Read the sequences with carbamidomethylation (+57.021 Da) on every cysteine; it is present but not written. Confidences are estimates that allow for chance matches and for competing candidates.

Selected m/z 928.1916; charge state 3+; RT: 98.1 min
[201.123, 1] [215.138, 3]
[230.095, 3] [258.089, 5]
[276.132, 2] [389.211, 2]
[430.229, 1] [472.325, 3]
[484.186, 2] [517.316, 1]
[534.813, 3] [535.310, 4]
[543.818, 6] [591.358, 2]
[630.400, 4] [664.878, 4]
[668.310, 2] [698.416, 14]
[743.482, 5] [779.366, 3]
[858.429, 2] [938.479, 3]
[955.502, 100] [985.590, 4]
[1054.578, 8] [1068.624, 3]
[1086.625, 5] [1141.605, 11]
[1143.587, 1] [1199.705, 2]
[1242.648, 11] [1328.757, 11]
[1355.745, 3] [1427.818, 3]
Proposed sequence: KIFQILNQTIEVLTSVPCPELALR
ID confidence: 0.99
Also possible: none
PTMs: only the fixed ones
Intensity explained: 96%
Neutral mass: 2781.553 Da
Assigned peaks: {"215.138": "internal-TI", "230.095": "internal-PC-CO", "258.089": "internal-PC", "276.132": "internal-FQ", "472.325": "y4", "484.186": "internal-PCPE", "517.316": "b4", "534.813": "b9-H2O++", "535.310": "b9-NH3++", "543.818": "b9++", "591.358": "b10-H2O++", "630.400": "b5", "664.878": "b11++", "668.310": "internal-PCPELA", "698.416": "y6", "743.482": "b6", "938.479": "y8-NH3", "955.502": "y8", "985.590": "b8", "1054.578": "y9", "1068.624": "b9-H2O", "1086.625": "b9", "1141.605": "y10", "1199.705": "b10", "1242.648": "y11", "1328.757": "b11", "1355.745": "y12", "1427.818": "b12"}

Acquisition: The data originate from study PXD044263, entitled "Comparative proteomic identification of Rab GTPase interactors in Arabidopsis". The material is from Arabidopsis thaliana. Sample conditions: strain: Col-0; material: roots; treatment: naphthyl acetic acid; dose: 5 µM; time: 3 days after treatment (17 days growth); medium: 0.3x Murashige and Skoog, 1% sucrose, liquid; extract: anti-GFP co-immunoprecipitation of crosslinked microsomes. Protease: trypsin. Note that the instrument was Q Exactive.